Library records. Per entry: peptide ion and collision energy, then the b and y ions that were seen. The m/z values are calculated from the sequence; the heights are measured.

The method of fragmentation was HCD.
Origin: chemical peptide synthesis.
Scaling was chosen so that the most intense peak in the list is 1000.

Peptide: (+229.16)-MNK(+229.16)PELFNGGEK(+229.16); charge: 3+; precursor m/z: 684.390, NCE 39
[
361.211, 240 [b1]
376.276, 510 [y1]
416.759, 380 [b3(2+)]
465.286, 30 [b4(2+)]
475.254, 170 [b2]
505.318, 90 [y2]
529.807, 1000 [b5(2+)]
562.340, 170 [y3]
586.349, 450 [b6(2+)]
610.330, 20 [y9(2+)]
619.361, 440 [y4]
659.883, 170 [b7(2+)]
716.905, 190 [b8(2+)]
733.404, 360 [y5]
745.416, 70 [b9(2+)]
773.926, 60 [b10(2+)]
788.959, 60 [y10(2+)]
832.512, 90 [b3]
838.448, 90 [b11(2+)]
845.980, 90 [y11(2+)]
880.473, 250 [y6]
993.557, 130 [y7]
1058.607, 50 [b5]
1122.599, 30 [y8]
1171.691, 40 [b6]
1219.652, 230 [y9]
1318.759, 20 [b7]
1432.802, 10 [b8]
]

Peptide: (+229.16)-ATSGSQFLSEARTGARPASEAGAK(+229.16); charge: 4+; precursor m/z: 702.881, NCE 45
[
301.207, 400 [b1]
376.276, 500 [y1]
402.255, 170 [b2]
447.313, 200 [y2]
480.272, 30 [y8(2+)]
489.287, 170 [b3]
504.334, 530 [y3]
524.632, 110 [y14(3+)]
546.308, 470 [b4]
575.371, 460 [y4]
593.841, 20 [y10(2+)]
622.351, 120 [y11(2+)]
633.341, 500 [b5]
634.352, 130 [y17(3+)]
672.875, 120 [y12(2+)]
704.414, 180 [y5]
732.886, 80 [b12(2+)]
745.384, 50 [b20(3+)]
761.399, 1000 [b6]
786.444, 60 [y14(2+)]
791.446, 180 [y6]
803.089, 50 [y22(3+)]
811.920, 30 [b14(2+)]
836.772, 50 [y23(3+)]
847.439, 100 [b15(2+)]
862.483, 90 [y7]
894.482, 40 [y16(2+)]
908.468, 390 [b7]
925.490, 80 [b16(2+)]
959.536, 340 [y8]
1021.552, 120 [b8]
1088.587, 50 [y19(2+)]
1108.584, 80 [b9]
1237.626, 70 [b10]
]

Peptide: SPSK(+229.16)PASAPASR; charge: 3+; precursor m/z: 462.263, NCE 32
[
175.119, 70 [y1]
185.092, 140 [b2]
215.624, 20 [y4(2+)]
272.124, 40 [b3]
315.195, 70 [b4(2+)]
333.188, 10 [y3]
378.704, 80 [y8(2+)]
430.241, 170 [y4]
501.278, 70 [y5]
557.333, 120 [y9(2+)]
588.310, 300 [y6]
600.849, 190 [y10(2+)]
629.382, 110 [b4]
649.375, 10 [y11(2+)]
659.347, 190 [y7]
756.400, 1000 [y8]
]

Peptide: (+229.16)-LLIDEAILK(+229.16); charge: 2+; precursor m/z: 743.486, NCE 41
[
343.254, 1000 [b1]
376.276, 610 [y1]
456.338, 720 [b2]
489.360, 500 [y2]
569.422, 220 [b3]
602.444, 190 [y3]
673.481, 180 [y4]
684.449, 510 [b4]
802.524, 180 [y5]
813.492, 360 [b5]
884.529, 390 [b6]
917.551, 160 [y6]
997.613, 160 [b7]
1030.635, 100 [y7]
1110.697, 40 [b8]
1143.719, 80 [y8]
]

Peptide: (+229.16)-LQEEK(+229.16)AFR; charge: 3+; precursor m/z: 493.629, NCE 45
[
175.119, 1000 [y1]
322.187, 120 [y2]
343.254, 440 [b1]
375.745, 90 [y4(2+)]
393.224, 140 [y3]
440.266, 90 [y5(2+)]
471.313, 370 [b2]
504.787, 30 [y6(2+)]
543.832, 300 [b5(2+)]
568.817, 80 [y7(2+)]
579.350, 80 [b6(2+)]
600.355, 290 [b3]
729.398, 290 [b4]
750.482, 30 [y4]
1008.568, 60 [y6]
1136.626, 50 [y7]
]

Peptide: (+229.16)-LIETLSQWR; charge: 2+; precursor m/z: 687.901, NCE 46
[
175.119, 850 [y1]
343.254, 1000 [b1]
361.198, 220 [y2]
456.338, 500 [b2]
489.257, 90 [y3]
576.289, 130 [y4]
585.381, 840 [b3]
686.429, 740 [b4]
689.373, 110 [y5]
790.421, 260 [y6]
799.513, 200 [b5]
886.545, 130 [b6]
919.463, 120 [y7]
1032.547, 180 [y8]
]

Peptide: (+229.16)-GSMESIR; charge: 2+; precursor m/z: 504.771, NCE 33
[
175.119, 90 [y1]
375.235, 40 [y3]
504.278, 90 [y4]
505.264, 1000 [b3]
634.307, 70 [b4]
635.318, 20 [y5]
721.339, 90 [b5]
722.350, 30 [y6]
834.423, 30 [b6]
]

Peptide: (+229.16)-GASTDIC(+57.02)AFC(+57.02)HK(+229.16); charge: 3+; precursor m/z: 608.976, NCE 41
[
120.081, 170 [F immonium]
257.171, 130 [y2(2+)]
287.192, 30 [b1]
337.186, 50 [y3(2+)]
358.229, 80 [b2]
376.276, 380 [y1]
410.720, 10 [y4(2+)]
445.261, 70 [b3]
446.239, 10 [y5(2+)]
513.335, 250 [y2]
546.308, 80 [b4]
661.335, 1000 [b5]
673.365, 160 [y3]
774.419, 210 [b6]
820.434, 70 [y4]
891.471, 60 [y5]
934.450, 110 [b7]
1005.487, 50 [b8]
1051.501, 40 [y6]
1152.556, 20 [b9]
]